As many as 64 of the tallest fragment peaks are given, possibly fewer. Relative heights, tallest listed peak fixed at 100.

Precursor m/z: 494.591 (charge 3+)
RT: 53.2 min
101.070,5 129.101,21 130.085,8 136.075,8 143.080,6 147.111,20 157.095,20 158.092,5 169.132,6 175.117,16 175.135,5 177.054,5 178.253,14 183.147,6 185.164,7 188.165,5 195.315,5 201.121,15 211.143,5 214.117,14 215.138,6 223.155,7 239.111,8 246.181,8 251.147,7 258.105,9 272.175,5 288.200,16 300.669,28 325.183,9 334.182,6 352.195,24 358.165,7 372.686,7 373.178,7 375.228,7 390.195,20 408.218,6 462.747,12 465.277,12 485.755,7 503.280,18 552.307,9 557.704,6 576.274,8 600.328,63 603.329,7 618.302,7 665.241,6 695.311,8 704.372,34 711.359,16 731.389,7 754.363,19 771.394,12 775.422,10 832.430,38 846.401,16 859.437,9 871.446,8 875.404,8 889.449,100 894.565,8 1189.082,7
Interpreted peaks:
147.111	y1 +K
390.195	y3 +NE
503.280	y4 +I
600.328	y5 +P
300.669	y5^2
215.138	b2 +IT
352.195	b3 +H
465.277	b4 +I
552.307	b5 +S
754.363	b7 +SD
129.101	y1-H2O
130.085	y1-NH3
711.359	y6-NH3
334.182	b3-H2O
325.183	int(PIN)
101.070	imm. Q
Possible sequences: {"ITHISSDQPINEK": "very strong"}
PTMs: none
Formula: C63H104N18O23
Calculated monoisotopic mass: 1480.7522 Da
Backbone bonds with an ion: 9 of 12
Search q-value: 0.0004
Order not shown by the fragments: I1-T2, S6-D7, N11-E12

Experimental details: Conditions of this sample: organism: Saccharomyces cerevisiae. The proteins had been digested by trypsin. Fragmentation: HCD.